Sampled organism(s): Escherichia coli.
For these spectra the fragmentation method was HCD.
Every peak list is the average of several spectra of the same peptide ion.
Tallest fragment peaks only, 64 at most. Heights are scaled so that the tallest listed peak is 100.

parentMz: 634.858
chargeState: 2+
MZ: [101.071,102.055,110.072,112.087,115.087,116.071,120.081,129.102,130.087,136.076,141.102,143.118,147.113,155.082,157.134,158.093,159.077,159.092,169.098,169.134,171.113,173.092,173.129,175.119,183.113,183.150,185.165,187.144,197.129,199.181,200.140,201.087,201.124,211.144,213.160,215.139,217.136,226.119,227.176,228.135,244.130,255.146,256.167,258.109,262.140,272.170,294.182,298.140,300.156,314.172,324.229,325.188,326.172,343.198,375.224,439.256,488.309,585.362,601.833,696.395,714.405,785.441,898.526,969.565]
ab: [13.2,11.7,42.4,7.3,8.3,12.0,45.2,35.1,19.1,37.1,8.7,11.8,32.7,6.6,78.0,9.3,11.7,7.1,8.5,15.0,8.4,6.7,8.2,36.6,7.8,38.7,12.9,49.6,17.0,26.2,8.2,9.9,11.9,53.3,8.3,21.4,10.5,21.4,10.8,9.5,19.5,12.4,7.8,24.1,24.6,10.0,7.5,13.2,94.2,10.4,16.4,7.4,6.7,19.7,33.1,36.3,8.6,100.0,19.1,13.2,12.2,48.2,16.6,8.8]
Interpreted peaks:
147.113 y_1 +K
262.140 y_2 +D
375.224 y_3 +L
488.309 y_4 +L
585.362 y_5 +P
714.405 y_6 +E
785.441 y_7 +A
898.526 y_8 +I
969.565 y_9 +A
300.156 b_3 +LAD
129.102 y_1-H2O
130.087 y_1-NH3
244.130 y_2-H2O
696.395 y_6-H2O
157.134 a_2
256.167 internal AIA
258.109 internal ADA
298.140 internal AEP
314.172 internal IAE
324.229 internal PLL
439.256 internal PLLD
102.055 imm E
Peptide candidates: {"LADAIAEPLLDK": "near certain"}
Modifications: none
Monoisotopic mass: 1267.7024 Da
Intensity explained: 49%
Bond coverage: 9 of 11
Order not fixed by the main ion series: L1-D3